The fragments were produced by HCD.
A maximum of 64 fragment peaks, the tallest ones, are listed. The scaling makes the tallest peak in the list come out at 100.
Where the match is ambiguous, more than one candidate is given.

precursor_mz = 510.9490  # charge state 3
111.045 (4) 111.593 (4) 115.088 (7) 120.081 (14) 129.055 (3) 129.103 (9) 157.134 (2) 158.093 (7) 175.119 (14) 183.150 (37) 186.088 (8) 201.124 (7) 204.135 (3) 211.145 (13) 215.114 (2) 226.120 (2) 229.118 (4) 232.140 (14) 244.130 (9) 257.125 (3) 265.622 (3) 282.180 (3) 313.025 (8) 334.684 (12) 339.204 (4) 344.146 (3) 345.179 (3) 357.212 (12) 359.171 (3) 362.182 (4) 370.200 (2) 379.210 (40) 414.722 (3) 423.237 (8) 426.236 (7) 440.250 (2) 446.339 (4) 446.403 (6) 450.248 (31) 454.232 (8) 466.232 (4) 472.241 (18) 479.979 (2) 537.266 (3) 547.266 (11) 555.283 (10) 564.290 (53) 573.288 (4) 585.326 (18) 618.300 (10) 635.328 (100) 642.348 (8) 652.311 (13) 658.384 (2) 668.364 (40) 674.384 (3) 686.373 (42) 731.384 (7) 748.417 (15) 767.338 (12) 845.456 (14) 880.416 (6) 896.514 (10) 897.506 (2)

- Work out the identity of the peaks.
  120.081 immonium F
158.093 y1-NH3
175.119 y1
183.150 PI-CO internal
186.088 AN internal
201.124 DI-CO internal
211.145 PI internal
215.114 y2-NH3
226.120 b2-H2O
229.118 DI internal
232.140 y2
244.130 b2
257.125 ANA internal
282.180 PIA internal
334.684 b6-H2O^2
339.204 b3-H2O
344.146 DID internal
357.212 b3
362.182 y3-NH3
379.210 y3
414.722 y8-NH3^2
423.237 y8^2
440.250 b8-NH3^2
450.248 y4
454.232 b4-H2O
472.241 b4
547.266 y5-NH3
564.290 y5
585.326 b5
618.300 y6-NH3
635.328 y6
668.364 b6-H2O
686.373 b6
731.384 y7-NH3
748.417 y7
896.514 b8

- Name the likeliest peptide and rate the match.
  KDIDITPIANAFGR
Match confidence: 0.99

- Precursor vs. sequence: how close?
  Theory gives m/z 510.9473; the error is then +3.2 ppm.

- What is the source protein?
  Cytochrome P450 2C18 (CYP2C18, P33260), residues 465 to 478.